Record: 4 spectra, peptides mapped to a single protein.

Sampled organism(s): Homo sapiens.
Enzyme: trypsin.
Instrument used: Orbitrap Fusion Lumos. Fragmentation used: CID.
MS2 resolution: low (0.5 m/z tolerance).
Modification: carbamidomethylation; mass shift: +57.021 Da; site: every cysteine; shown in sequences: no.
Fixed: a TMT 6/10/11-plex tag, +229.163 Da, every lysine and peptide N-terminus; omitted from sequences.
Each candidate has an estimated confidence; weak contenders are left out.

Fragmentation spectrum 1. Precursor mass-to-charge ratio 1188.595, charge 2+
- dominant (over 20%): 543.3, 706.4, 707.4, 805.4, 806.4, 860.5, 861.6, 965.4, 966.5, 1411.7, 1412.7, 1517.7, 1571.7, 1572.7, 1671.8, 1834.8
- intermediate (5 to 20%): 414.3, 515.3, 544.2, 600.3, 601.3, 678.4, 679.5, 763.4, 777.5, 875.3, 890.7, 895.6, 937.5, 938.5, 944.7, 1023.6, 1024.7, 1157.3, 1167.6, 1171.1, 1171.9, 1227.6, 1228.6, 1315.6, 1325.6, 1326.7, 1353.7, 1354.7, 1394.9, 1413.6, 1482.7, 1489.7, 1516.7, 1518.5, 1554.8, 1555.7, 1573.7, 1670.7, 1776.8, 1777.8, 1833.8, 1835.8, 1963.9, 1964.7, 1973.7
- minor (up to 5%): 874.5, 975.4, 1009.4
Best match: ALEYVCPSGFYPYPVQTR
ID confidence: 99%
Next best: none in contention
What each peak is: 600.3 (y5); 763.4 (y6); 860.5 (y7); 1023.6 (y8); 1227.6 (y10); 1411.7 (y12); 1571.7 (y13); 1670.7 (y14); 1833.8 (y15); 414.3 (b2); 543.3 (b3); 706.4 (b4); 805.4 (b5); 965.4 (b6); 1353.7 (b10); 1516.7 (b11); 1776.8 (b13); 1554.8 (y13-NH3); 515.3 (a3); 678.4 (a4); 777.5 (a5); 937.5 (a6); 1325.6 (a10); 544.2 (b3 iso1); 601.3 (y5 iso1); 707.4 (b4 iso1); 806.4 (b5 iso1); 861.6 (y7 iso1); 1354.7 (b10 iso1); 1555.7 (y13-NH3 iso1)

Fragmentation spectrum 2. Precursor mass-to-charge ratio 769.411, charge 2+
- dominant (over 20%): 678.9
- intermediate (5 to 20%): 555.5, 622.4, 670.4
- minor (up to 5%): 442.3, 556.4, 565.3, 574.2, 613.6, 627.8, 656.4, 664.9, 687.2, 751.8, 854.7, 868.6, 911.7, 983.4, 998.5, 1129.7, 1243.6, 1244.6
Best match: IVLDPSGSMNIY
ID confidence: 99%
Next best: none in contention
What each peak is: 868.6 (y8); 555.5 (b3); 670.4 (b4); 854.7 (b6); 998.5 (b8); 1129.7 (b9); 1243.6 (b10); 556.4 (b3 iso1); 1244.6 (b10 iso1)

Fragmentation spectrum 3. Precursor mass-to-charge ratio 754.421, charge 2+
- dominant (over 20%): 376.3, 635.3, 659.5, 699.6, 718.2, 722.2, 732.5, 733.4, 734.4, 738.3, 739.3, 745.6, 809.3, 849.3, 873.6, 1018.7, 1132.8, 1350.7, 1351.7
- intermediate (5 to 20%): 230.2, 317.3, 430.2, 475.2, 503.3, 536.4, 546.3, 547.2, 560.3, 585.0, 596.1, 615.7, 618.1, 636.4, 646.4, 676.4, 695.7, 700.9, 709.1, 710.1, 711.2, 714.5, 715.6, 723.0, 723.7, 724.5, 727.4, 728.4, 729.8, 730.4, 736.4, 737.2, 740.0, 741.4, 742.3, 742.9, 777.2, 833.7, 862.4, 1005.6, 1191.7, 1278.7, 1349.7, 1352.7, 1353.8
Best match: SWGVVDVCK
ID confidence: 99%
Next best: none in contention
What each peak is: 376.3 (y1); 536.4 (y2); 635.3 (y3); 849.3 (y5); 1005.6 (y7); 1191.7 (y8); 317.3 (b1); 503.3 (b2); 560.3 (b3); 659.5 (b4); 873.6 (b6); 1132.8 (b8); 475.2 (a2 or y6++); 745.6 (p-H2O++); 636.4 (y3 iso1)

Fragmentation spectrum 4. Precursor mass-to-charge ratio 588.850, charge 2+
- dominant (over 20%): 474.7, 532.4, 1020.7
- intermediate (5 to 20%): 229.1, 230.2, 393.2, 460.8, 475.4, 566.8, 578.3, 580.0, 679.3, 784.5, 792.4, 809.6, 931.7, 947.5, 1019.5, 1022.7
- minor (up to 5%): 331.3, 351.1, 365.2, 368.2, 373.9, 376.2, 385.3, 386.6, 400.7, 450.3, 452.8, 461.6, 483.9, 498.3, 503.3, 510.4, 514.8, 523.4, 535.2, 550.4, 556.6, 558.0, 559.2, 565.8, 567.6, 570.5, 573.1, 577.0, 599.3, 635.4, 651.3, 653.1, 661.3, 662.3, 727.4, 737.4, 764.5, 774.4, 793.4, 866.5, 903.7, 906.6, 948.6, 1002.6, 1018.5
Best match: YGQTIRPI
ID confidence: 99%
Next best: none in contention
What each peak is: 229.1 (y2); 385.3 (y3); 498.3 (y4); 599.3 (y5); 727.4 (y6); 784.5 (y7); 393.2 (b1); 450.3 (b2); 578.3 (b3); 679.3 (b4); 792.4 (b5); 948.6 (b6); 474.7 (b6++); 368.2 (y3-NH3); 661.3 (b4-H2O); 774.4 (b5-H2O); 365.2 (a1); 764.5 (a5); 580.0 (p-H2O++); 793.4 (b5 iso1)

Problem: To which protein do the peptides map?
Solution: Complement factor B (CFB, P00751).

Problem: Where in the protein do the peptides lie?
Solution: ALEYVCPSGFYPYPVQTR (57-74), IVLDPSGSMNIY (261-272), YGQTIRPI (588-595), SWGVVDVCK (718-726).

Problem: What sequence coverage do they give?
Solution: Together they cover 47 out of 764 residues (6%).